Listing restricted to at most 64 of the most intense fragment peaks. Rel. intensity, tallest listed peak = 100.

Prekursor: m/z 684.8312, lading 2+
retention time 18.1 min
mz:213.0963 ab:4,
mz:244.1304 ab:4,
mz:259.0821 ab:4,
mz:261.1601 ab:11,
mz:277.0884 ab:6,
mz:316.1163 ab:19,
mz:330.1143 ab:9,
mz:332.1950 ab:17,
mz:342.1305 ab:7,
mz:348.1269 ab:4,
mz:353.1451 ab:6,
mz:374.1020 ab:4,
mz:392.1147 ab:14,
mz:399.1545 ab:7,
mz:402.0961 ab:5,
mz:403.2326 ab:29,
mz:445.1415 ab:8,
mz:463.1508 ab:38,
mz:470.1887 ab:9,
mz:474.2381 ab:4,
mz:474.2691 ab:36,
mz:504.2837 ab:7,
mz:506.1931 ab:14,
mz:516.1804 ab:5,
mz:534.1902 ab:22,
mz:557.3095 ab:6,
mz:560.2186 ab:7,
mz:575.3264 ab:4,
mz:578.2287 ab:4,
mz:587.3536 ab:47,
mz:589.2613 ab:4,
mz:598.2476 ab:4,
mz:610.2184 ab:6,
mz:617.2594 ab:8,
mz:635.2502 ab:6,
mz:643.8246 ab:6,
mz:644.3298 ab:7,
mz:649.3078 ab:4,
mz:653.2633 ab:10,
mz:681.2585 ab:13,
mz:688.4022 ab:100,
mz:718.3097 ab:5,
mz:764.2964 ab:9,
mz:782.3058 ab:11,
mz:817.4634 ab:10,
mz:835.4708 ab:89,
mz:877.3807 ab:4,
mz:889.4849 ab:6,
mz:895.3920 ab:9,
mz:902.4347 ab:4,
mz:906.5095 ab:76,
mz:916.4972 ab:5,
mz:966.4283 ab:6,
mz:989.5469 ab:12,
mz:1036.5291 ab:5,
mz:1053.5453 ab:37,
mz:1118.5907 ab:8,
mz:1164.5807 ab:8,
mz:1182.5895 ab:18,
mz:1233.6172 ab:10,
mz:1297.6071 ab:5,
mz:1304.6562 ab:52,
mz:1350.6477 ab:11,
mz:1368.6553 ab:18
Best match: ADEM[Oxidation]AFTLAAANK
Confidence in the match: 99%
Modified residues: oxidation on M4
Elemental formula: C58H93N15O21S
Precursor mass error: +6.4 ppm
Explained intensity: 83%
Bonds covered: 11 of 12
Neutral mass: 1367.648 Da
Specificity: one end was not made by the enzyme
Order not fixed by the main ion series: N12-K13
Matched peaks: 688.4022 y7, 835.4708 y8, 906.5095 y9, 587.3536 y6, 463.1508 b4, 1053.5453 y10, 474.2691 y5, 403.2326 y4, 534.1902 b5, 316.1163 b3, 1368.6553 p, 1182.5895 y11, 332.1950 y3, 506.1931 a5, 392.1147 internal-DEM[Oxidation], 681.2585 b6, 989.5469 y10-64, 261.1601 y2, 782.3058 b7, 817.4634 y8-18, 653.2633 a6, 1233.6172 y12-64, 895.3920 b8, 330.1143 internal-EM[Oxidation]A-18, 470.1887 b5-64, 764.2964 b7-18, 1164.5807 y11-18, 617.2594 b6-64, 1118.5907 y11-64, 445.1415 b4-18, 399.1545 b4-64, 889.4849 y9-17, 277.0884 internal-EM[Oxidation], 966.4283 b9, 1297.6071 y12, 516.1804 b5-18, 718.3097 b7-64, 348.1269 internal-EM[Oxidation]A, 649.3078 y12(2+), 877.3807 b8-18, 902.4347 b9-64, 244.1304 y2-17, 374.1020 internal-DEM[Oxidation]-18

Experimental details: The sample was digested using trypsin. What were the spectra measured on? timsTOF Pro.